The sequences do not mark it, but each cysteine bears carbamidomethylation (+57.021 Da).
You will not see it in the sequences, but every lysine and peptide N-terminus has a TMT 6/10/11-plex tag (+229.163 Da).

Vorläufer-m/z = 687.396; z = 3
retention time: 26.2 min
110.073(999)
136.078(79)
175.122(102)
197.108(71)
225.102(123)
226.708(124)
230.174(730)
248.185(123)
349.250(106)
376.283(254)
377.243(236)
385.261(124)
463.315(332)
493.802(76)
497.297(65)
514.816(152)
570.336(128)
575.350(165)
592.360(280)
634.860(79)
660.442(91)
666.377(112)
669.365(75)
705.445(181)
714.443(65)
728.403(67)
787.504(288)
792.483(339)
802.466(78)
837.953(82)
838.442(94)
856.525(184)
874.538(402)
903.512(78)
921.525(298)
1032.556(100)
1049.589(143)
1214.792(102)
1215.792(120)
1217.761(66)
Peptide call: FPTLVSHQESLESK, 99%
Elemental formula: C87[13C]8H152N20[15N]2O28 | Theoretical neutral mass: 2059.1356 Da | Bonds covered: 11 of 13 | Residues whose order the peaks leave open: P2-T3, L4-V5
Fragment assignments: 376.283 [y_1] | 463.315 [y_2] | 592.360 [y_3] | 705.445 [y_4] | 792.483 [y_5] | 921.525 [y_6] | 1049.589 [y_7] | 377.243 [b_1] | 575.350 [b_3] | 787.504 [b_5] | 874.538 [b_6] | 570.336 [b_8(2+)] | 634.860 [b_9(2+)] | 903.512 [y_6-18] | 1032.556 [y_7-17] | 856.525 [b_6-18] | 497.297 [b_7-18(2+)] | 669.365 [b_10-18(2+)] | 349.250 [a_1] | 197.108 [internal SH-28] | 225.102 [internal SH] | 110.073 [imm. H] | 230.174 [cleaved tag]

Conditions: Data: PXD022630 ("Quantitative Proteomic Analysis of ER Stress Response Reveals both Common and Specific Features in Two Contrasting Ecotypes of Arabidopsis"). Sample: Arabidopsis thaliana. Experimental condition: material: whole seedlings. The peptides come from proteins digested with trypsin. Setup: Q Exactive, HCD.